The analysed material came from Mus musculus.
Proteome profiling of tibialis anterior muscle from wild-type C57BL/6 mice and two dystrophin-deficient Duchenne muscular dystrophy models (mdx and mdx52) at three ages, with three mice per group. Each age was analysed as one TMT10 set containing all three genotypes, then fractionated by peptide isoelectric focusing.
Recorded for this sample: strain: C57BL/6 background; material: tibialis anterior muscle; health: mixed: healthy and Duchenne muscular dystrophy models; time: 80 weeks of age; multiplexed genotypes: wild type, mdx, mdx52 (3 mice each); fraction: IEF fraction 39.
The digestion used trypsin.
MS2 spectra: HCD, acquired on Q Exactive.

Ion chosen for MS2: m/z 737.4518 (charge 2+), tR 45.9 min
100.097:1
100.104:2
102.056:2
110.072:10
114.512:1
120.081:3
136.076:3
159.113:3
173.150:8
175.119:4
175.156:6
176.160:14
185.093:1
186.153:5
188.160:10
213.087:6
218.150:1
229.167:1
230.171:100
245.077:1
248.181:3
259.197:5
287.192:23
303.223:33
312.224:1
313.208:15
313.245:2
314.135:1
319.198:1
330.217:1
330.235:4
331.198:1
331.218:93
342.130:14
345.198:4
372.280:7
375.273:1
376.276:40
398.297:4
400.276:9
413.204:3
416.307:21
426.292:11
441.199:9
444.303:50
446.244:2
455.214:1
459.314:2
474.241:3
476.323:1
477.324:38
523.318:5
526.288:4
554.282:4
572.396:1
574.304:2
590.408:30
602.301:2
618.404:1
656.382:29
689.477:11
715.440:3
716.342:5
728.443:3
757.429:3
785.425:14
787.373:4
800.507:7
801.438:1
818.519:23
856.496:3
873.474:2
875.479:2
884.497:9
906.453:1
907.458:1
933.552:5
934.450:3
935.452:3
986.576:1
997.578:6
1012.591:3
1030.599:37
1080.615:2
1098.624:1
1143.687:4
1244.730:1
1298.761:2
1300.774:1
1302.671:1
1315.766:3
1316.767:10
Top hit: [+229.1629]-TLPDEVLTK[+229.1629] (confident, 99%)
Modified residues: a TMT 6/10/11-plex tag on the N-terminus and a TMT 6/10/11-plex tag on K9; Elemental formula: C61[13C]8H118N12[15N]2O20; Calculated mass: 1472.8856 Da; Cleavages seen: 8 of 8; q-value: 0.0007; Source protein: Apoptosis inhibitor 5 (Api5, O35841); Residues: 161-169; Species: Mus musculus; Observed mass: 1472.889 Da
Fragment ions: 102.056: Imm-E, 185.093: int. PD-CO, 213.087: int. PD, 230.171: cleaved tag, 245.077: int. DE, 303.223: a1, 331.218: b1, 342.130: int. PDE, 376.276: y1, 416.307: a2, 426.292: b2-H2O, 441.199: int. PDEV, 444.303: b2, 455.214: int. LPDE, 459.314: y2-H2O, 477.324: y2, 554.282: int. PDEVL, 572.396: y3-H2O, 590.408: y3, 656.382: b4, 689.477: y4, 728.443: precursor-H2O^2+, 757.429: a5, 785.425: b5, 800.507: y5-H2O, 818.519: y5, 856.496: a6, 884.497: b6, 933.552: y6, 997.578: b7, 1012.591: y7-H2O, 1030.599: y7, 1080.615: b8-H2O, 1098.624: b8, 1143.687: y8